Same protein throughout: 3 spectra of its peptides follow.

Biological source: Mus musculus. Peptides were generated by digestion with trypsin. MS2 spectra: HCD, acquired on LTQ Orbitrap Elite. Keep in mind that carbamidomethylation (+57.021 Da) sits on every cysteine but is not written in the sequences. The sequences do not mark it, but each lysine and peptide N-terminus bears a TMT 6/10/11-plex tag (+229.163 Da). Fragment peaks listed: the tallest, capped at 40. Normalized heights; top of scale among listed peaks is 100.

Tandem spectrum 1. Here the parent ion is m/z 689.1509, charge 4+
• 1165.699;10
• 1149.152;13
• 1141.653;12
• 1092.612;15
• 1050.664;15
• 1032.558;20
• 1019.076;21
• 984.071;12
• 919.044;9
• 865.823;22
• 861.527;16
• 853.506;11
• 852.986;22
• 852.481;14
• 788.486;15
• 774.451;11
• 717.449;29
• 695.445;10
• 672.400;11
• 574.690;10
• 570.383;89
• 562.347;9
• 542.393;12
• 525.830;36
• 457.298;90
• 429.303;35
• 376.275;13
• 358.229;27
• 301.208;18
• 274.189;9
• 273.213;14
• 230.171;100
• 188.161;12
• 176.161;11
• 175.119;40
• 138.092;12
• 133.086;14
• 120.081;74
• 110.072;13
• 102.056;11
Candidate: AGVLFAEDQAKDLLEKYR (very strong)
Fragment assignments:
102.056 imm(E)
120.081 imm(F)
175.119 y(1)
230.171 whole tag
273.213 a(1)
301.208 b(1)
358.229 b(2)
429.303 a(3)
457.298 b(3)
525.830 y(6)++
570.383 b(4)
574.690 y(10)+++
695.445 y(3)
717.449 b(5)
788.486 b(6)
852.481 b(12)++
852.986 b(12)++ isotope
861.527 y(10)++
919.044 y(11)++
1019.076 y(13)++
1032.558 b(8)
1050.664 y(6)
1092.612 y(14)++
1149.152 y(15)++
1165.699 y(7)

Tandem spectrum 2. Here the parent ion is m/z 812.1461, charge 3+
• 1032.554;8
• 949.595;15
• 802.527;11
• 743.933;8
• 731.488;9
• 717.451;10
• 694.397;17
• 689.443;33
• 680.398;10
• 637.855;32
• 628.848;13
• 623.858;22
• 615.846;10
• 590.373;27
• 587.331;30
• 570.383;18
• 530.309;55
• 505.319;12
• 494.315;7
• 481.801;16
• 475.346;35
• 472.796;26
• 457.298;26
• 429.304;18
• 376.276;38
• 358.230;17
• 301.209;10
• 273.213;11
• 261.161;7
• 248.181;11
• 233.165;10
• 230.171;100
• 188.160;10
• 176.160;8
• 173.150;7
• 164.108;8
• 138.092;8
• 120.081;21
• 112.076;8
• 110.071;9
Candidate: AGVLFAEDQAKDLLEK (very strong)
Fragment assignments:
120.081 imm(F)
230.171 whole tag
273.213 a(1)
301.209 b(1)
358.230 b(2)
376.276 y(1)
429.304 a(3)
457.298 b(3)
505.319 y(2)
570.383 b(4)
717.451 b(5)
731.488 y(4)
1032.554 b(8)

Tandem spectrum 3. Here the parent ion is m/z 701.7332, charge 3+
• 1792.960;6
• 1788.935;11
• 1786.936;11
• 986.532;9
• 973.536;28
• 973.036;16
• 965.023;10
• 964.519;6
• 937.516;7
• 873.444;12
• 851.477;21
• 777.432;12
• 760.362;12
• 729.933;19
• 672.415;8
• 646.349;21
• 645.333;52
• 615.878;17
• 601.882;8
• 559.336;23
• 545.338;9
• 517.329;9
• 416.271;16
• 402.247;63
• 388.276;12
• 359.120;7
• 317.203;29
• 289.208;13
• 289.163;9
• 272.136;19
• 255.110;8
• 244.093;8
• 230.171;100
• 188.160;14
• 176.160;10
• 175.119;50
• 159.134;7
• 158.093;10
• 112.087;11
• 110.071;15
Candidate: SVTENKLLDQDLNR (very strong)
Fragment assignments:
112.087 imm(R-NH3)
158.093 y(1)-NH3
175.119 y(1)
230.171 whole tag
244.093 int. EN
272.136 y(2)-NH3
289.163 y(2)
289.208 a(1)
317.203 b(1)
359.120 int. DQD
388.276 a(2)
402.247 y(3)
416.271 b(2)
559.336 b(6)++
615.878 b(7)++
645.333 y(5)
672.415 b(8)++
729.933 b(9)++
760.362 y(6)
851.477 b(11)++
873.444 y(7)
986.532 y(8)

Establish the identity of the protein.
Processing of 1, ribonuclease P/MRP family, (S. cerevisiae) (Pop1, Q8K205).

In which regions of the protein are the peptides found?
SVTENKLLDQDLNR (591-604), AGVLFAEDQAKDLLEK (698-713), AGVLFAEDQAKDLLEKYR (698-715).

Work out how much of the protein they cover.
They cover 3% of the protein, 32 of its 1045 residues.